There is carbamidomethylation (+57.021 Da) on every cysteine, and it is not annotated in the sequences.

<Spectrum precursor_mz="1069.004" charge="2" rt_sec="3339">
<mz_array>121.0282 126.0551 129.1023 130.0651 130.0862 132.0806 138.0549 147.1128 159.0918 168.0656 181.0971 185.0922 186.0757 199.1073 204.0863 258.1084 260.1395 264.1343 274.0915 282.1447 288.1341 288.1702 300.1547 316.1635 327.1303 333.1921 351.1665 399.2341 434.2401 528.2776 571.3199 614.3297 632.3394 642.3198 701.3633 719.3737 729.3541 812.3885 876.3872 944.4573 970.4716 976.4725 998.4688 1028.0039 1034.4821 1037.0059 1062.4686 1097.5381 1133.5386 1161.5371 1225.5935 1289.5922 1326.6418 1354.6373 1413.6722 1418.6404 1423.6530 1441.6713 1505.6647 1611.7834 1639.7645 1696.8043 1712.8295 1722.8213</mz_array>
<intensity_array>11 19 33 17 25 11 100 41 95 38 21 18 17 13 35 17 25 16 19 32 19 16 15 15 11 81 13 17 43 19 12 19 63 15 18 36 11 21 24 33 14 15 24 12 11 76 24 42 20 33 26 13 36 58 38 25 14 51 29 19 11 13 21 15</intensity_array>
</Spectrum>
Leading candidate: RLEENSM[Oxidation]WVQESPTTWK
Reliability: confident
Formula: C93H141N25O31S
Calculated mass: 2135.9946 Da
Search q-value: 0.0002
Source protein: Rubrerythrin (TDE_0434, Q73QK9)
Location: 141-157
Organism: Treponema denticola
Neutral mass: 2135.993 Da
Residues whose order the peaks leave open: R1-E3, P13-T14
Ion assignments: y1-18 = 129.1023; y1-17 = 130.0862; y1 = 147.1128; immonium W = 159.0918; int(PTT-18) = 282.1447; int(PTT) = 300.1547; y2-17 = 316.1635; y2 = 333.1921; b3 = 399.2341; y3 = 434.2401; b4 = 528.2776; y5-18 = 614.3297; y5 = 632.3394; b5 = 642.3198; y6-18 = 701.3633; y6 = 719.3737; b6 = 729.3541; b7-64 = 812.3885; b7 = 876.3872; y8 = 976.4725; b8-64 = 998.4688; precursor-64(2+) = 1037.0059; b8 = 1062.4686; b9-64 = 1097.5381; a9 = 1133.5386; b9 = 1161.5371; b10-64 = 1225.5935; b10 = 1289.5922; b11-64 = 1354.6373; b11 = 1418.6404; b12-64 = 1441.6713; b12 = 1505.6647; b14-64 = 1639.7645

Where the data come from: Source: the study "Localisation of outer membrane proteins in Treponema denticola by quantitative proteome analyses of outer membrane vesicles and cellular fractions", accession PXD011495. The origin of the sample is Treponema denticola ATCC 35405. The sample: strain: ATCC 35405. Enzyme: trypsin. Which instrument? Q Exactive.